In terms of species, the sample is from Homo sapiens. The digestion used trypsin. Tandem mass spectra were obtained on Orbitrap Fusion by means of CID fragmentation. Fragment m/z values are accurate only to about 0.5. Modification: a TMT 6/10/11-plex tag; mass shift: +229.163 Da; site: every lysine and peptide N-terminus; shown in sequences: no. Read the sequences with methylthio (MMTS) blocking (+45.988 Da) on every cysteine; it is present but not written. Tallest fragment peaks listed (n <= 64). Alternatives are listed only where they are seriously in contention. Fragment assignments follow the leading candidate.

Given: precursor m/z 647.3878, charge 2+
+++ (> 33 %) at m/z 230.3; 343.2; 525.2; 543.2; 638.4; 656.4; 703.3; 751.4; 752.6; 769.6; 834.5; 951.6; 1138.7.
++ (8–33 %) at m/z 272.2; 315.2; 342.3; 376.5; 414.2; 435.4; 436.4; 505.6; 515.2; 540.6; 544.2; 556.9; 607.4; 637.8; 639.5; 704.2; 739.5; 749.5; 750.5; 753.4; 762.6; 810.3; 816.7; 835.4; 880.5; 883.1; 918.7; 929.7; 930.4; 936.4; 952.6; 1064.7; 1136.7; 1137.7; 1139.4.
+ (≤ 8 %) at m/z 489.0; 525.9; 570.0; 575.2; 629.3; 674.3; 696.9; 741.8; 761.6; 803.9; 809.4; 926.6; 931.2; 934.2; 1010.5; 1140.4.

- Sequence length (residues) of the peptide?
  Number of residues: 7.

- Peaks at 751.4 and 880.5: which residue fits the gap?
  The distance between the peaks is 129.1, which fits the residue mass of glutamate (E), 129.0.

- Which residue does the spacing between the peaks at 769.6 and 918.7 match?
  A gap of 149.1 fits cysteine (C) with methylthio (MMTS) blocking, residue mass 149.0.

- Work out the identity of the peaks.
  525.2 = y2; 751.4 = y4; 880.5 = y5; 951.6 = y6; 343.2 = b1; 414.2 = b2; 543.2 = b3; 656.4 = b4; 769.6 = b5; 918.7 = b6; 315.2 = a1; 515.2 = a3; 376.5 = y1 or y4^2+; 544.2 = b3 iso1; 952.6 = y6 iso1

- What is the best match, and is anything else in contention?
  1. IAELLCK (95%)

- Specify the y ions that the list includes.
  y2, y4, y5 and y6.

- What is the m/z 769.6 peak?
  The ion b5 gives the peak at m/z 769.6; it corresponds to the first 5 residues (IAELL), charge 1+.